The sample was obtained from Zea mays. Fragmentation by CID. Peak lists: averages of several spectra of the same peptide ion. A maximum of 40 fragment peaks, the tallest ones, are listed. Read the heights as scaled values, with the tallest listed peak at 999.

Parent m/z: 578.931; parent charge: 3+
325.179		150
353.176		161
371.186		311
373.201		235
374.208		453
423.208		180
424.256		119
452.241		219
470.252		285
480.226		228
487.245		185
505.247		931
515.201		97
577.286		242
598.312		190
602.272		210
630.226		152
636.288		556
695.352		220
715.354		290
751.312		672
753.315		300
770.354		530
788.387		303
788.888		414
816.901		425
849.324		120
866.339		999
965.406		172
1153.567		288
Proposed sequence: EQIVQGDVDDMMAQR (99%)
Modified residues: none | Calculated mass: 1733.7713 Da | Bond coverage: 9 of 14 | Order not fixed by the main ion series: E1-I3, G6-D7, A13-R15
Peak assignments: 866.339 -> y7; 505.247 -> y4; 751.312 -> y6; 636.288 -> y5; 770.354 -> b7; 374.208 -> y3; 371.186 -> b3; 470.252 -> b4; 452.241 -> b4-H2O; 598.312 -> b5; 487.245 -> y4-H2O; 965.406 -> y8; 353.176 -> b3-H2O; 849.324 -> y7-NH3